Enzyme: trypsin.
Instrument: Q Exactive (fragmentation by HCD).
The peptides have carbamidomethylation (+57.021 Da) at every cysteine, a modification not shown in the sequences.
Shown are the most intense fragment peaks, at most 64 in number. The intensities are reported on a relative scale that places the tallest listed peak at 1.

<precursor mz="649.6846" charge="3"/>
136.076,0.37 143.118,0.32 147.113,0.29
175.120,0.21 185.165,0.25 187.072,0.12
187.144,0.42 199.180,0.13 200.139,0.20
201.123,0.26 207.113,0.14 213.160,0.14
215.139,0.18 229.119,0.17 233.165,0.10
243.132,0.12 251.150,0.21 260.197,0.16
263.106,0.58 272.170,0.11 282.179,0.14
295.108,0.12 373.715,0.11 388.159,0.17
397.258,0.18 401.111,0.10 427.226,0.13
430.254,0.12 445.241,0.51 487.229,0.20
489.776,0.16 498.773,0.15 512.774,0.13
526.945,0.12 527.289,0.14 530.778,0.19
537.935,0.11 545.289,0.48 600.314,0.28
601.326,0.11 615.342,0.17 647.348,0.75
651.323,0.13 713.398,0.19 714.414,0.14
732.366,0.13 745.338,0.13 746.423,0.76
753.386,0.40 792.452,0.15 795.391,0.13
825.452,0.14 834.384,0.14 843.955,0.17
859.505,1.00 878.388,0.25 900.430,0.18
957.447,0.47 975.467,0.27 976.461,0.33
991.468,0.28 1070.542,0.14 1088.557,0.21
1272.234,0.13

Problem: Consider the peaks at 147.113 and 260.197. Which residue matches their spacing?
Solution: The gap comes to 113.084. The residue that fits is leucine or isoleucine (L/I), residue mass 113.084.

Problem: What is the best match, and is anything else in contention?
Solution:
1. EGIDRTVM[Oxidation]GILVSYHIK [very strong]

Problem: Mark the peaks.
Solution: y1 = 147.113; y2 = 260.197; y3 = 397.258; y5 = 647.348; y6 = 746.423; y6²⁺ = 373.715; y7 = 859.505; y7²⁺ = 430.254; b2 = 187.072; b9 = 975.467; b10 = 1088.557; b11²⁺ = 601.326; b7-H2O = 753.386; b8-H2O = 900.430; b9-H2O = 957.447; b10-H2O = 1070.542; internal SYH = 388.159; internal VSYH = 487.229; Imm-Y = 136.076

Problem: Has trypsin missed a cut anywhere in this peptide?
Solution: 1, C-terminal to R5.

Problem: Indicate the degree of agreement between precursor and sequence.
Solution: m/z (calc) = 649.6838; error = +1.3 ppm.